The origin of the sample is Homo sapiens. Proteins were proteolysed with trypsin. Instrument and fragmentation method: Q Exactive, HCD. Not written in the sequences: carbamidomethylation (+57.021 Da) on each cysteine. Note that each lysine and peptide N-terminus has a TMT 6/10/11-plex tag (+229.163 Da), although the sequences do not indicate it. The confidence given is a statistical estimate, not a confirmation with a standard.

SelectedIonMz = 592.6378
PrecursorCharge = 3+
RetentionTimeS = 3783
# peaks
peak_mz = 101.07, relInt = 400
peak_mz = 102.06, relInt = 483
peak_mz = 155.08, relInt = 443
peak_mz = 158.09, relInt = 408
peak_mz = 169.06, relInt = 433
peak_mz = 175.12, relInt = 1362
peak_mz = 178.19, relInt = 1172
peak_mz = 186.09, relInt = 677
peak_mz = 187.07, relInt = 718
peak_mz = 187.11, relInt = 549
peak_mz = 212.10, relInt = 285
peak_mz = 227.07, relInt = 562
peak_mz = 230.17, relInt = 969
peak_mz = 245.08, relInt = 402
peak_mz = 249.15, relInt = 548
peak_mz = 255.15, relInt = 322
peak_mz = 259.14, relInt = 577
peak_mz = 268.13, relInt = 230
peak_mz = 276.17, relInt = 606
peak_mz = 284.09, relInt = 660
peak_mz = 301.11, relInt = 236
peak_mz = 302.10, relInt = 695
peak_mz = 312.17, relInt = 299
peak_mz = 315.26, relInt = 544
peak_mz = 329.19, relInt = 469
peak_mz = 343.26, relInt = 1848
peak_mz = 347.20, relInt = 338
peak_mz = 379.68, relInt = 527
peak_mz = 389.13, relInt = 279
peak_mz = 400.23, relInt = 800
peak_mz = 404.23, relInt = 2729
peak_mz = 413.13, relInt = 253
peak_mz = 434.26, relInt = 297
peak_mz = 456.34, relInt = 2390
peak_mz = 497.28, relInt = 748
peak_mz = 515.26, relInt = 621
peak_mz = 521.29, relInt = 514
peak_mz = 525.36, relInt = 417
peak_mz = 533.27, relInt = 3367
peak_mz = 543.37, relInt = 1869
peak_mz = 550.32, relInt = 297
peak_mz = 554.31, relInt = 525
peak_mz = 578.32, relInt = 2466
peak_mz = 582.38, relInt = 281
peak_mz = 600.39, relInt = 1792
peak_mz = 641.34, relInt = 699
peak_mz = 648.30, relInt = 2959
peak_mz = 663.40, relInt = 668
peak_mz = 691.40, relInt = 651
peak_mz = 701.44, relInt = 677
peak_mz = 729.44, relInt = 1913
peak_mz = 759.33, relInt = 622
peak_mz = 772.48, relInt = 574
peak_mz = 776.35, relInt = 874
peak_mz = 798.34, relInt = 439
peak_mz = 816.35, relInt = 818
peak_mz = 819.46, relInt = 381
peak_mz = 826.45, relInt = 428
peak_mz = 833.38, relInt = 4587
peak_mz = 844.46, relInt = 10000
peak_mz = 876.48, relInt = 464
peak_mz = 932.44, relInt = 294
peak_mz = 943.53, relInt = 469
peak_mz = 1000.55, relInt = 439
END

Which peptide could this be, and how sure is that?
LLSGEDVGQDEGATR (0.99)

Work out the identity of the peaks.
- b(6), 844.46
- y(8), 833.38
- y(5), 533.27
- y(6), 648.30
- y(4), 404.23
- b(2), 456.34
- b(5), 729.44
- b(3), 543.37
- b(1), 343.26
- b(4), 600.39
- y(1), 175.12
- tag ion, 230.17
- y(7), 776.35
- y(8)-NH3, 816.35
- GE internal, 187.07
- GED internal, 302.10
- GQ internal, 186.09
- a(5), 701.44
- GED-H2O internal, 284.09
- y(7)-NH3, 759.33
- y(5)-H2O, 515.26
- y(2), 276.17
- y(2)-NH3, 259.14
- ED-H2O internal, 227.07
- a(1), 315.26
- y(7)-H2O²⁺, 379.68
- immonium E, 102.06
- y(3)-H2O, 329.19
- b(7), 943.53
- b(8), 1000.55
- GE-H2O internal, 169.06
- b(6)-H2O, 826.45
- b(3)-H2O, 525.36
- y(1)-NH3, 158.09
- ED internal, 245.08
- immonium Q, 101.07
- y(3), 347.20
- y(9), 932.44
- b(4)-H2O, 582.38
- SGED internal, 389.13
- GQD internal, 301.11